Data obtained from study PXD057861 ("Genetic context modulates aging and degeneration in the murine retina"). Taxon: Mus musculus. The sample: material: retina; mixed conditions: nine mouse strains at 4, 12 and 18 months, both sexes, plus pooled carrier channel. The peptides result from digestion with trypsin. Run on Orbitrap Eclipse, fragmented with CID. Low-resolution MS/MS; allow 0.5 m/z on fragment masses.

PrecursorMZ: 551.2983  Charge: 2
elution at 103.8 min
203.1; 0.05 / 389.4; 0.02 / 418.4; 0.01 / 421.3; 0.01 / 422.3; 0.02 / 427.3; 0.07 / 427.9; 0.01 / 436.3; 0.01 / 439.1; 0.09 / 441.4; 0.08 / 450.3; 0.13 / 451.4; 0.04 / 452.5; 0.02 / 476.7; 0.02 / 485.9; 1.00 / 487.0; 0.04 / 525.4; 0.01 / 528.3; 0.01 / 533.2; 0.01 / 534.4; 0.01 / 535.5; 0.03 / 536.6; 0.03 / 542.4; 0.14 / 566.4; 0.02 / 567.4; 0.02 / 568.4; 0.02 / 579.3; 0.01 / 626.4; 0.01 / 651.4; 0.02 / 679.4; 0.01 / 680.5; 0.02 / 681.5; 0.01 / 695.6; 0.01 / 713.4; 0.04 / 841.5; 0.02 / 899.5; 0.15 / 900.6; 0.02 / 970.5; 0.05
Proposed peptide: (+304.21)-GYTSWAI
How sure: secure, 99%
PTMs: a TMTpro tag on the N-terminus
Error: -0.6 ppm
Explained intensity: 20%
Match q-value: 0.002
Neutral mass: 1100.582 Da
Order taken from the database: G1-S4
Interpreted peaks: 203.1: y2 | 542.4: p-H2O++ | 713.4: b4 | 899.5: b5 | 900.6: b5 isotope | 970.5: b6